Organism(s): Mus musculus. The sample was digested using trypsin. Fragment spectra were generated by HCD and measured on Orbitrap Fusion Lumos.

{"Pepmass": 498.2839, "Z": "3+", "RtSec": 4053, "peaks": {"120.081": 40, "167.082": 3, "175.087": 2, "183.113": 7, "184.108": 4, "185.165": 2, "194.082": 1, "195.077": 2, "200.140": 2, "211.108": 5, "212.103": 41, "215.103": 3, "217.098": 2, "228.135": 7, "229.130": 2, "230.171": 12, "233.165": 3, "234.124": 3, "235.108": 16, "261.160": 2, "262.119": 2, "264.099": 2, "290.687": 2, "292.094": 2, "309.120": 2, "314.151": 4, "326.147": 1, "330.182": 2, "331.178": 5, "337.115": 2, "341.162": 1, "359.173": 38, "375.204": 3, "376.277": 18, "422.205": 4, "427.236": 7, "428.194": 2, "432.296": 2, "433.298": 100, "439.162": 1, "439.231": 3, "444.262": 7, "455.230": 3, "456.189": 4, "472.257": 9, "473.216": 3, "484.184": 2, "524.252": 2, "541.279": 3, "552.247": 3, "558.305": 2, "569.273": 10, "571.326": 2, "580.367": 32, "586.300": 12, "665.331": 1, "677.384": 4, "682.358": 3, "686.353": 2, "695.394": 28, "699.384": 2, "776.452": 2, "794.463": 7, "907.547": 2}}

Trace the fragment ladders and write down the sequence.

Converting the precursor at m/z 498.2839 (3+) to neutral mass gives 1491.830 Da.

y ladder, starting at 19.018 for water plus a proton, read from the C-terminus:
y1 376.277: +357.259 = K(+229.16)
y2 433.298: +57.021 = G
y3 580.367: +147.069 = F
y4 695.394: +115.027 = D
y5 794.463: +99.069 = V
y6 907.547: +113.084 = L/I
The last y ion falls 585.29 short of MH+, which corresponds to a gap that this step does not resolve

In the b series, reading runs from the N-terminus and begins at a proton (1.007):
b2 228.135: +227.128 = a gap that fits A + R, or L/I + N, or Q + V (order open)
b4 439.231: +211.096 = a gap that fits N + P (order open)
b5 586.300: +147.069 = F
b6 699.384: +113.084 = L/I

What the steps support is (227.128 Da)(211.096 Da)FLVDFGK(tmt); they leave the rest open. L is written for L/I.

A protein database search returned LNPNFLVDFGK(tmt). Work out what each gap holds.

227.128 Da is LN, whose residues add up to 227.127.
211.096 Da is PN, whose residues add up to 211.096.
Peptide mass: 1491.829 Da (calculated).

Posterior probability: 0.99
Marked peaks: 120.081 imm(F) | 184.108 internal NP-CO | 200.140 a2 | 211.108 b2-NH3 | 212.103 internal NP | 215.103 internal VD | 228.135 b2 | 230.171 cleaved tag | 233.165 internal FL-CO | 234.124 internal NF-CO | 261.160 internal FL | 262.119 internal NF | 290.687 y3²⁺ | 326.147 internal NPN | 359.173 internal PNF | 375.204 internal NFL | 376.277 y1 | 422.205 b4-NH3 | 433.298 y2 | 439.231 b4 | 472.257 internal PNFL | 473.216 internal NPNF | 558.305 a5 | 569.273 b5-NH3 | 571.326 internal PNFLV | 580.367 y3 | 586.300 b5 | 677.384 y4-H2O | 682.358 b6-NH3 | 686.353 internal PNFLVD | 695.394 y4 | 699.384 b6 | 776.452 y5-H2O | 794.463 y5 | 907.547 y6